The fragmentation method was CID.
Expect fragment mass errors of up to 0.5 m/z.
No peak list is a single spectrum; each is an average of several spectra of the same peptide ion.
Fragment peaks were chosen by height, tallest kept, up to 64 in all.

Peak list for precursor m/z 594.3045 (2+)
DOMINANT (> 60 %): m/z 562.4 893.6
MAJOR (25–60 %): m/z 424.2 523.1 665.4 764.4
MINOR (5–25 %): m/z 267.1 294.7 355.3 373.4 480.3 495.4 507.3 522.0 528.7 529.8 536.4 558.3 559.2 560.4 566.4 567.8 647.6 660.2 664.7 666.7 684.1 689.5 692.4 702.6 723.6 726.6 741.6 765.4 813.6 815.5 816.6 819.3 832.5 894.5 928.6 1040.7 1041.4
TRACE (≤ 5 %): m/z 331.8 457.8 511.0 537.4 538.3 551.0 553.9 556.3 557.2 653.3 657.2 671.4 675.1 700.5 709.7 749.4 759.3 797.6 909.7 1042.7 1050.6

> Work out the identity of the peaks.
| m/z | ion |
|---|---|
| 267.1 | a2 |
| 355.3 | y3-H2O |
| 373.4 | y3 |
| 424.2 | b3 |
| 523.1 | b4 |
| 536.4 | y4 |
| 537.4 | y4 isotope |
| 665.4 | y5 |
| 764.4 | y6 |
| 765.4 | y6 isotope |
| 815.5 | b6 |
| 893.6 | y7 |
| 894.5 | y7 isotope |
| 928.6 | b7 |
| 1040.7 | y8 |
| 1041.4 | b8 |

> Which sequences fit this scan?
M[+15.9949]FEVEYLIK [0.99]

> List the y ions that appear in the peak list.
y3, y4, y5, y6, y7 and y8.

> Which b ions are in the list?
b3, b4, b6, b7 and b8.

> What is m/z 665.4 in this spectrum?
m/z 665.4: y5, the last 5 residues (EYLIK), charge 1+.

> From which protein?
Superoxide dismutase 1 copper chaperone (ccs1, Q10357), residues 1 to 9.